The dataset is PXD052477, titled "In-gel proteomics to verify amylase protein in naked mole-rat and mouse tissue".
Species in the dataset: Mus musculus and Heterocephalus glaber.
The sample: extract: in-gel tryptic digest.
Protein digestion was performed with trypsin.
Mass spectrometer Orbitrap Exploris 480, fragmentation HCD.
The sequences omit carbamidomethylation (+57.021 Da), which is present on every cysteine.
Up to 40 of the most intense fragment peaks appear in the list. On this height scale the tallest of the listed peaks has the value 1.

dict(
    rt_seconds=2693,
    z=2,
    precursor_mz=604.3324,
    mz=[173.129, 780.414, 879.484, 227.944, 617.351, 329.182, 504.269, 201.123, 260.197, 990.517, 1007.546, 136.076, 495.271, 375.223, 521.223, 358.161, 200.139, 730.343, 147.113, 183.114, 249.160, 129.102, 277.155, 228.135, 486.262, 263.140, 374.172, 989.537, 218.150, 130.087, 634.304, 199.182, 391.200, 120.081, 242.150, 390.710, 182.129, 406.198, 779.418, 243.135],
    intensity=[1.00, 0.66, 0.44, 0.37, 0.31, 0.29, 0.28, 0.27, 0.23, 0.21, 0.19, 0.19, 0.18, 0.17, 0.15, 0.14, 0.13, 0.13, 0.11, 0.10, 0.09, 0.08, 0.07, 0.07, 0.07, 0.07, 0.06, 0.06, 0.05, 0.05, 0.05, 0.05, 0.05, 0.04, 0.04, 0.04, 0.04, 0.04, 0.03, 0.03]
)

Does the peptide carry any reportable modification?
Yes, as follows: deamidation on N8.

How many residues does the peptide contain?
Peptide length = 10 residues.

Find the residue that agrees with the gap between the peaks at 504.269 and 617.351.
For a gap of 113.082, the match is leucine or isoleucine (L/I), with residue mass 113.084.

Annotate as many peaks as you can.
y1-H2O = 129.102; y1-NH3 = 130.087; imm Y = 136.076; y1 = 147.113; a2 = 173.129; b2-H2O = 183.114; int QV-CO = 200.139; b2 = 201.123; int QV = 228.135; int LQ = 242.150; int LE = 243.135; int YL-CO = 249.160; y2 = 260.197; int VY = 263.140; int YL = 277.155; b3 = 329.182; int LEN[Deamidated] = 358.161; y3 = 375.223; y6 2+ = 390.710; int QVY = 391.200; int YLE = 406.198; y8-H2O 2+ = 495.271; y4 = 504.269; int YLEN[Deamidated] = 521.223; y5 = 617.351; y6 = 780.414; y7 = 879.484; y8-H2O = 989.537; y8-NH3 = 990.517; y8 = 1007.546

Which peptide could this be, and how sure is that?
SLQVYLEN[Deamidated]LK
Confidence: 0.99
Also possible: nothing close